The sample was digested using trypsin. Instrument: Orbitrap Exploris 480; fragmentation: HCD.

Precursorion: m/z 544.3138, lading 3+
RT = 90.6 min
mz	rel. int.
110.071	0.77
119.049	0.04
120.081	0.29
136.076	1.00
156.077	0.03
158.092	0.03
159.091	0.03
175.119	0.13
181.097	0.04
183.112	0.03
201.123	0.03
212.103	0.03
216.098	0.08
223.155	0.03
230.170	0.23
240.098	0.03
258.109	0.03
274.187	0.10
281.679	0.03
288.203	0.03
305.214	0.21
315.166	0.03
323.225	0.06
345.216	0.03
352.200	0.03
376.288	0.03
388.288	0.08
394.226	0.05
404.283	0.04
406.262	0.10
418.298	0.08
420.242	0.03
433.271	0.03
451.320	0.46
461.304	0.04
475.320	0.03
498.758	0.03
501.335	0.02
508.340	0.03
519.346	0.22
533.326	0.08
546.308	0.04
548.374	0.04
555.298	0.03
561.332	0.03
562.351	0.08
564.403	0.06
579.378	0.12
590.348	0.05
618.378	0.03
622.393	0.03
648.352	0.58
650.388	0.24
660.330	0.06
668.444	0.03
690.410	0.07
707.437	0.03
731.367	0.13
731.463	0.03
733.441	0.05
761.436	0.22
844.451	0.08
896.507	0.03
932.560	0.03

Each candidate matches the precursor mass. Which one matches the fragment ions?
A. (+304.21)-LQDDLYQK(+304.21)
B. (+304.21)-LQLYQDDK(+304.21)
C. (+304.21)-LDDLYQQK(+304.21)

The answer is C, (+304.21)-LDDLYQQK(+304.21).

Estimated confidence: 0.99
Interpreted peaks: 136.076 is Y immonium, 281.679 is y2-17(2+), 305.214 is cleaved tag, 418.298 is b1, 451.320 is y1, 533.326 is b2, 562.351 is y2-17, 579.378 is y2, 648.352 is b3, 690.410 is y3-17, 707.437 is y3, 733.441 is a4, 761.436 is b4